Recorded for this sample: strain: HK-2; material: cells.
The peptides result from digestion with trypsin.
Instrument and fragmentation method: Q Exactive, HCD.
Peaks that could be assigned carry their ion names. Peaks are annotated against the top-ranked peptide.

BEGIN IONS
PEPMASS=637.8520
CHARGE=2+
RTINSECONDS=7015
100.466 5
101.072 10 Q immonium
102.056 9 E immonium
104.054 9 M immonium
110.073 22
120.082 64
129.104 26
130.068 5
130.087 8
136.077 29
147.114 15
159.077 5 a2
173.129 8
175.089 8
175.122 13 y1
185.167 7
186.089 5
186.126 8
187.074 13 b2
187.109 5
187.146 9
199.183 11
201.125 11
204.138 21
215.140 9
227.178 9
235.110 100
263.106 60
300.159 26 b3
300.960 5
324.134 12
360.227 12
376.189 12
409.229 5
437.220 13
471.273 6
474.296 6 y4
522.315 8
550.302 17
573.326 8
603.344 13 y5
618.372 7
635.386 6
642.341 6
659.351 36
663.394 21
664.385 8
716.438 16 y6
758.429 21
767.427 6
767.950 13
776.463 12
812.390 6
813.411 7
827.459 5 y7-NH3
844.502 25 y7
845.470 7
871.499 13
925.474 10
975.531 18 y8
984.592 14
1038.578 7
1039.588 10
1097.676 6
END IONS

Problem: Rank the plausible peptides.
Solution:
1. DALMQLESVLR [secure, 99%]

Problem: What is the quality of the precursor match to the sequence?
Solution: The m/z calculates to 637.8423, so the error is +15.2 ppm.

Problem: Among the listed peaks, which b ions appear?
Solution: b2 and b3.

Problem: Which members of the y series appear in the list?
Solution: y1, y4, y5, y6, y7 and y8.

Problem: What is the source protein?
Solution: Cytochrome P450 20A1 (CYP20A1, Q6UW02), residues 226 to 236.